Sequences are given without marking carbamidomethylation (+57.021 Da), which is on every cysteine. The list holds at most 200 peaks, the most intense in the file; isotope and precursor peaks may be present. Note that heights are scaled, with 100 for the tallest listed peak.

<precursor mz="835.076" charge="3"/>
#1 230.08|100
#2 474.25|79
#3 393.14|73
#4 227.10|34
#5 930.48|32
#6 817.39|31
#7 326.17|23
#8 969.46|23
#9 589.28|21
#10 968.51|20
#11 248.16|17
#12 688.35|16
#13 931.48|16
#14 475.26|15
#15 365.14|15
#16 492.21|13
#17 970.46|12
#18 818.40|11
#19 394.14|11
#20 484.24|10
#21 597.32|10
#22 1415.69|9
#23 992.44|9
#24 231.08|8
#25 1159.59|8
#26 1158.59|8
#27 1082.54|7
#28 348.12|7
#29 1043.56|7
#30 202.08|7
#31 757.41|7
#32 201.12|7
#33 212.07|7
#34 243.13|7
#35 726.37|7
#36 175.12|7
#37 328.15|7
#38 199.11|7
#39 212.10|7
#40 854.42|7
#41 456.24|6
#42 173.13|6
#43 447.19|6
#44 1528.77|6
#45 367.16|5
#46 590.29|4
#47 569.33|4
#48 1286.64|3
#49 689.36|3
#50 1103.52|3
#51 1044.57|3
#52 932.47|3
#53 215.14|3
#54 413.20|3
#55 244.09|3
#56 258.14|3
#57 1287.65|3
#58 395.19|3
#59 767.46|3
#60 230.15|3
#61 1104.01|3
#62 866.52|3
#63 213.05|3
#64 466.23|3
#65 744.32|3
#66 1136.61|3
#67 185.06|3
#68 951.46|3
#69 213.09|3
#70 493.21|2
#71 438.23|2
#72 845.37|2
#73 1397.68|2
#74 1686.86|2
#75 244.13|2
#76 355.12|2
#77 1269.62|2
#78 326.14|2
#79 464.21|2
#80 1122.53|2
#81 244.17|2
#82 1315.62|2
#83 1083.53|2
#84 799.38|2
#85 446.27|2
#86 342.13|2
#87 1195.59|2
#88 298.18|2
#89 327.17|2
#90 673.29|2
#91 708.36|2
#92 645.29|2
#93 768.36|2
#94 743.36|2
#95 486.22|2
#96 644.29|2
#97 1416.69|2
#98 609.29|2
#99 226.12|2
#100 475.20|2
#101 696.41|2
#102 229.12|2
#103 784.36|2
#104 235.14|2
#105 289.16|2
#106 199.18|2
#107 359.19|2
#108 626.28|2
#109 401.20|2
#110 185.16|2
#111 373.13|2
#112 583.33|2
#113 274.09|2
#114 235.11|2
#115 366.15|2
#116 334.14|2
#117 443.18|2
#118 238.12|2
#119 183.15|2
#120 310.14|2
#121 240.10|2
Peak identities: y2 = 248.16 | y4 = 474.25 | y5 = 589.28 | y6 = 688.35 | y7 = 817.39 | y8 = 930.48 | y9 = 1043.56 | y10 = 1158.59 | y11 = 1286.64 | y12 = 1415.69 | y13 = 1528.77 | b2 = 230.08 | b3 = 393.14 | b4 = 492.21 | y2-H2O = 230.15 | y3-H2O = 359.19 | y4-H2O = 456.24 | y4-NH3++ = 229.12 | y7-H2O = 799.38 | y11-NH3 = 1269.62 | y12-H2O = 1397.68 | b2-H2O = 212.07 | b2-NH3 = 213.05 | a2 = 202.08 | a3 = 365.14 | a4 = 464.21 | internal PE-CO = 199.11 | internal DP = 213.09 | internal LE-CO = 215.14 | internal PE = 227.10 | internal LE = 243.13 | internal QD = 244.09 | internal VSA = 258.14 | internal PET-H2O = 310.14 | internal VPE = 326.17 | internal PET = 328.15 | internal DPE = 342.13 | internal EQD-H2O = 355.12 | internal EQD = 373.13 | internal SALE = 401.20 | internal PEVS = 413.20 | internal DPET = 443.18 | internal PEVSA = 484.24 | internal LEQD = 486.22 | internal PEVSAL = 597.32 | b2 13C = 231.08 | internal VPE 13C = 327.17 | a3 13C = 366.15 | b3 13C = 394.14 | y4 13C = 475.26 | b4 13C = 493.21 | y5 13C = 590.29 | y6 13C = 689.36 | y7 13C = 818.40 | y8 13C = 931.48 | y9 13C = 1044.57 | y10 13C = 1159.59 | y11 13C = 1287.65 | y12 13C = 1416.69
Call: DNYVPEVSALEQDIIEVDPETK
Chance of being right: 99%
Other possibilities: nothing close
Mods: none; Formula: C109H171N25O42; Explained intensity: 74%; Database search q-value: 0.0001; Protein: Small ribosomal subunit protein eS17 (AaeL_AAEL004175, Q0IFU2); Location: 82-103; Neutral mass: 2502.206 Da; Residues whose order the peaks leave open: D1-N2, P5-A9, P19-E20, T21-K22

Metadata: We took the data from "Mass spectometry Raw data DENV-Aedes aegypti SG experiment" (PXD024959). Species in the dataset: Aedes aegypti and Dengue virus. The study looks for Aedes aegypti salivary gland proteins that bind dengue virus particles. Sucrose-purified DENV2 virions were incubated with or without salivary gland extract, re-purified on a sucrose gradient and analysed by LC-MS/MS in three biological replicates. Candidate binders were then tested by RNAi in cells and mosquitoes. Protease used: trypsin.